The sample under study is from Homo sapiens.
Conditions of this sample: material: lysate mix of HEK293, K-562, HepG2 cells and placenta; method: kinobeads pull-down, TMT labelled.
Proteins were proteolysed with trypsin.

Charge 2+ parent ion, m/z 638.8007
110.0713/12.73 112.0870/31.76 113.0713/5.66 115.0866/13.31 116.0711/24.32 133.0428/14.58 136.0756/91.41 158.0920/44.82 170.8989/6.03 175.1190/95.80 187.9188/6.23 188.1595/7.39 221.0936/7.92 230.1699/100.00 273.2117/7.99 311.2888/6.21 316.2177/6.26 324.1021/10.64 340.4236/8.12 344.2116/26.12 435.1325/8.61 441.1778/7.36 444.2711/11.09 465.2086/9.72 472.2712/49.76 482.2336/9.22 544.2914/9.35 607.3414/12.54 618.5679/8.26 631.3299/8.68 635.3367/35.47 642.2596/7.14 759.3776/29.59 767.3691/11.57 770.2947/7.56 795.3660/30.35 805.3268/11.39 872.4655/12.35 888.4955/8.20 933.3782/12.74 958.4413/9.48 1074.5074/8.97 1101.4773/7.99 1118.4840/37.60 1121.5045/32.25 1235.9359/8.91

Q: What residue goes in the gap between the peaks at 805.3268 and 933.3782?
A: Difference 128.0514, in line with glutamine (Q) (residue mass 128.0586).

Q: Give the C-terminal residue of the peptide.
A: R, that is, arginine.

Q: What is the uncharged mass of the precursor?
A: Using (m/z − 1.00728) × 2, the mass is 1275.587 Da.

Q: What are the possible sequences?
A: [TMT6plex]-NQYC[Carbamidomethyl]YGSR
P(correct): 98%

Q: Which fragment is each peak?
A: 230.1699 -> intact tag | 175.1190 -> y1 | 136.0756 -> imm Y | 472.2712 -> b2 | 158.0920 -> y1-17 | 635.3367 -> b3 | 112.0870 -> imm R-17 | 795.3660 -> b4 | 344.2116 -> b1 | 133.0428 -> imm C(cam) | 933.3782 -> y7 | 607.3414 -> a3 | 767.3691 -> a4 | 805.3268 -> y6 | 444.2711 -> a2 | 324.1021 -> internal-YC[Carbamidomethyl] | 465.2086 -> y4-17 | 958.4413 -> b5 | 482.2336 -> y4 | 221.0936 -> internal-YG | 642.2596 -> y5 | 316.2177 -> a1

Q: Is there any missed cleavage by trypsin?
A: The peptide contains none.

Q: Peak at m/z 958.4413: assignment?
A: What appears at m/z 958.4413 is b5, namely the first 5 residues (NQYCY), charge 1+.

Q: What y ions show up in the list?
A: y1, y4, y5, y6 and y7.

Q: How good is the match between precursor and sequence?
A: From the calculated m/z, 638.8007, an error of 0.0 ppm follows.